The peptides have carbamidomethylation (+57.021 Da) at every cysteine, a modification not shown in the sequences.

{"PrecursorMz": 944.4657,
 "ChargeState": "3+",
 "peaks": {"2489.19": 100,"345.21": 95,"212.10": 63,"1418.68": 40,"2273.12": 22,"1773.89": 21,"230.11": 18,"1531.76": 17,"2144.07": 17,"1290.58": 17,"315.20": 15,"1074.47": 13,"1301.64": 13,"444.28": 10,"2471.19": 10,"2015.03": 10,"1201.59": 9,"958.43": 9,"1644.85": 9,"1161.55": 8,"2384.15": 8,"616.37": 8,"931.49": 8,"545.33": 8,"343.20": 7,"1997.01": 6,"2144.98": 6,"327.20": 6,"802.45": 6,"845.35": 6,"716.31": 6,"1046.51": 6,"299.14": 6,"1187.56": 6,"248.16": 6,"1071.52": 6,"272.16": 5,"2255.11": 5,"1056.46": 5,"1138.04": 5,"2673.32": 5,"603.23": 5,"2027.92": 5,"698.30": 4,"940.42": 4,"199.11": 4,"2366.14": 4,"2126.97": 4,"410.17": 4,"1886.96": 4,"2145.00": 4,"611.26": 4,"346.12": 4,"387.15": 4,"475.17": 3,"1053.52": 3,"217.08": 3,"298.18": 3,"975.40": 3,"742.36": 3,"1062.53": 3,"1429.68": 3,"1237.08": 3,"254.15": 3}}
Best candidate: ASALSEEEQIELIKEDDEWATVPTK, probability 99%
Modified residues: none
Elemental formula: C123H195N29O47
Bonds covered: 22 of 24
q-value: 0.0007
Precursor neutral mass: 2830.375 Da
Residues whose order the peaks leave open: A1-S2, T24-K25
Labelled peaks: internal PT at 199.11 | b3-18 at 212.10 | internal SE at 217.08 | b3 at 230.11 | y2 at 248.16 | internal SAL-18 at 254.15 | internal SAL at 272.16 | internal TVP at 298.18 | a4 at 315.20 | y3-18 at 327.20 | b4 at 343.20 | y3 at 345.21 | internal SEE at 346.12 | internal EEQ at 387.15 | y4 at 444.28 | internal SEEE at 475.17 | y5 at 545.33 | y6 at 616.37 | y7 at 802.45 | y8 at 931.49 | y9 at 1046.51 | y10 at 1161.55 | b11 at 1187.56 | y20^2+ at 1201.59 | y11 at 1290.58 | y22^2+ at 1301.64 | y12 at 1418.68 | y13 at 1531.76 | y14 at 1644.85 | y15 at 1773.89 | y16 at 1886.96 | y17-18 at 1997.01 | y17 at 2015.03 | y18 at 2144.07 | y19-18 at 2255.11 | y19 at 2273.12 | y20-18 at 2384.15 | y21-18 at 2471.19 | y21 at 2489.19 | y23 at 2673.32

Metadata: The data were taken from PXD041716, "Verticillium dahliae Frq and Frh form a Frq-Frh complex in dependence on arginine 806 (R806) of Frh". The biological source of the sample is Verticillium dahliae JR2. Recorded for this sample: strain: JR2; material: mycelium; medium: simulated xylem medium; time: 2 days; extract: GFP pull-down eluate. enzyme=trypsin. Spectra from Q Exactive HF. Processing: isotope clusters collapsed and converted to charge 1; other peaks left as measured.